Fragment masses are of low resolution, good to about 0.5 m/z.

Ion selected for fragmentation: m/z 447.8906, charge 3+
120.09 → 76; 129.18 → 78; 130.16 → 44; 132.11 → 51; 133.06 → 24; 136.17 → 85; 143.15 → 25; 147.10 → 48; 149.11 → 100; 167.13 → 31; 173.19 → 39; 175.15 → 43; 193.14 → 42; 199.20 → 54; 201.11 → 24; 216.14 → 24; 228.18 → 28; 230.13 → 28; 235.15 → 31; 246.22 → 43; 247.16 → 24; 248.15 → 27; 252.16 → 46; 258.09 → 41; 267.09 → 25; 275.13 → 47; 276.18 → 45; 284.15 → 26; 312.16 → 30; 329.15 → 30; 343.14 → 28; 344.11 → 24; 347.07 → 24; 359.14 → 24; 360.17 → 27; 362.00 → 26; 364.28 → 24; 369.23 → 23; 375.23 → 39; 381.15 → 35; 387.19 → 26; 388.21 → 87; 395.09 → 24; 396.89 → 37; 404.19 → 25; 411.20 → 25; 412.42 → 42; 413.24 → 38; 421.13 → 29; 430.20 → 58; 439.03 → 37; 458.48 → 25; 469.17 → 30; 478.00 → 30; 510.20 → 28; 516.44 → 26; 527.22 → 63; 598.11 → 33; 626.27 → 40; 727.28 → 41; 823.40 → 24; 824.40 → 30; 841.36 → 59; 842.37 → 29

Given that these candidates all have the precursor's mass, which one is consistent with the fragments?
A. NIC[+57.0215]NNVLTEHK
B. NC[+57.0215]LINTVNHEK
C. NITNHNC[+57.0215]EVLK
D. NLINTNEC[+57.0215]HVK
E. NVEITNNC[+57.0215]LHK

Best fit: B

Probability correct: 0.99
Peak labels:
y1+ 147.10
b2+ 275.13
y2+ 276.18
b6++ 359.14
a3+ 360.17
y6++ 364.28
b3+ 388.21
y3+ 413.24
y7++ 421.13
y8++ 478.00
y4-NH3+ 510.20
y4+ 527.22
y5+ 626.27
y6+ 727.28
y7-H2O+ 823.40
y7+ 841.36
y7+ iso1 842.37